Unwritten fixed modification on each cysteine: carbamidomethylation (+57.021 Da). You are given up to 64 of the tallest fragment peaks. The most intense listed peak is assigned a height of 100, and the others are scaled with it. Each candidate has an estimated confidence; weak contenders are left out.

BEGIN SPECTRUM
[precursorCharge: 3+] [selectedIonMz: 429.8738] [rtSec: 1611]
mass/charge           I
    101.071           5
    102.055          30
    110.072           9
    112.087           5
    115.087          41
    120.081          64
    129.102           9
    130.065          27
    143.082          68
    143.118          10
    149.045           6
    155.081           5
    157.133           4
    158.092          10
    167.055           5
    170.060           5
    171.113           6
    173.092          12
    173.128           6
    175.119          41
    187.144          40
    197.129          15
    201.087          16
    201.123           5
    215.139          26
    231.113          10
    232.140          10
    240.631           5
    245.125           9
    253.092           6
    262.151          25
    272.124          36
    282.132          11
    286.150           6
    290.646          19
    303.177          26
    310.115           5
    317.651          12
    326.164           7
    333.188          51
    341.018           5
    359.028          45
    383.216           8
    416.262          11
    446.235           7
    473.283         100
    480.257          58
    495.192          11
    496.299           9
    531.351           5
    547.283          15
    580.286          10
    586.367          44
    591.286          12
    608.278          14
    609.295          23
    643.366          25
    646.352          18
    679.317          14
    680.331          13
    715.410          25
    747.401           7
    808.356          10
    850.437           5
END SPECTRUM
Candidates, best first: {"GQDHGIAEFASR": "99%"}
Modifications: none
Chemical formula: C54H82N18O19
Explained intensity: 36%
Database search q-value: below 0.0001
Source protein: Isoamylase (iam, Q0RNW9)
Position in protein: 441-452
Measured neutral mass: 1286.600 Da
Residues the ladder does not order: G1-H4
Assigned peaks: 101.071 = imm Q, 102.055 = imm E, 110.072 = imm H, 112.087 = imm R-NH3, 120.081 = imm F, 158.092 = a_2, 175.119 = y_1, 240.631 = y_4++, 245.125 = y_2-NH3, 262.151 = y_2, 310.115 = internal DHG, 333.188 = y_3, 480.257 = y_4, 495.192 = b_5, 580.286 = a_6, 591.286 = y_5-H2O, 608.278 = b_6, 609.295 = y_5, 679.317 = b_7, 680.331 = y_6, 808.356 = b_8, 850.437 = y_8

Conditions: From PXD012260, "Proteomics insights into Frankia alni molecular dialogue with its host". Taxon: Frankia alni ACN14a. The sample: strain: ACN14a. Proteins were subjected to digestion with trypsin. Instrument used: Q Exactive.